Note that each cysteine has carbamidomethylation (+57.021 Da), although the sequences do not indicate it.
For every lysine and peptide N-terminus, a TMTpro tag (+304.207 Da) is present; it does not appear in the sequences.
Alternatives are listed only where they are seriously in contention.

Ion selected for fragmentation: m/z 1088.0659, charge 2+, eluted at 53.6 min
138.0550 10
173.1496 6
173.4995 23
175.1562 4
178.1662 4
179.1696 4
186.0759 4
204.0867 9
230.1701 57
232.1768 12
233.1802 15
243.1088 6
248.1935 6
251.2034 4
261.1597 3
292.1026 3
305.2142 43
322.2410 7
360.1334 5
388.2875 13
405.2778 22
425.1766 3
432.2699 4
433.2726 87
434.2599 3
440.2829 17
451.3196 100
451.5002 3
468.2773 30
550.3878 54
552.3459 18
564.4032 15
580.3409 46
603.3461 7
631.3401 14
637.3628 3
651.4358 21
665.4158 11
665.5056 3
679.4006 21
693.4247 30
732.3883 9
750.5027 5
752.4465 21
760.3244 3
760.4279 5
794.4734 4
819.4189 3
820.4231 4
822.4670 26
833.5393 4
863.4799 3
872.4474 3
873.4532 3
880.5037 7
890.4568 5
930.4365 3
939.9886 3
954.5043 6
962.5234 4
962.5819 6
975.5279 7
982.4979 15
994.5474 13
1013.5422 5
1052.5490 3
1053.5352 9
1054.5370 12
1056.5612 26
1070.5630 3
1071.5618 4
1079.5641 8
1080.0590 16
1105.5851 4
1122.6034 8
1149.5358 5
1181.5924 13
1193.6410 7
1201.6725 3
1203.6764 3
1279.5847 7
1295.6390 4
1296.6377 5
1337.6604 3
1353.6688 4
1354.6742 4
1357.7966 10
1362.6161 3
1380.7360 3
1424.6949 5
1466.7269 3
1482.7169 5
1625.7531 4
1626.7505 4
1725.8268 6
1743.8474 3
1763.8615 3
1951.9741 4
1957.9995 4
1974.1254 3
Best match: QFLECAQNQSDVK 99%
Modified residues: only the fixed ones | Elemental formula: C81[13C]14H153N21[15N]4O30S | Monoisotopic mass: 2174.1287 Da | Mass error: -5.3 ppm | Explained intensity: 56% | Bond coverage: 12 of 12 | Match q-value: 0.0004 | Observed mass: 2174.117 Da
Assignments: QN internal (243.11); FL internal (261.16); intact tag (305.21); CAQ internal (360.13); a1 (405.28); b1 (433.27); y1 (451.32); y2 (550.39); a2 (552.35); b2 (580.34); y3 (665.42); b3 (693.42); y4 (752.45); a4 (794.47); b4 (822.47); y5-NH3 (863.48); y5 (880.50); a5 (954.50); b5 (982.50); y6 (994.55); b6 (1053.54); b6 M+1 (1054.54); precursor-NH3(2+) (1079.56); precursor-NH3(2+) M+1 (1080.06); y7-NH3 (1105.59); y7 (1122.60); b7 (1181.59); y8 (1193.64); b8 (1295.64); b8 M+1 (1296.64); y9 (1353.67); y9 M+1 (1354.67); y10 (1482.72); b11 (1625.75); b11 M+1 (1626.75); y12-NH3 (1725.83)

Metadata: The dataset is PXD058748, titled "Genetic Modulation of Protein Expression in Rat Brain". The sample was sourced from Rattus norvegicus. Sample details: material: whole brain. Cleavage enzyme: trypsin. Run on Orbitrap Fusion, fragmented with HCD.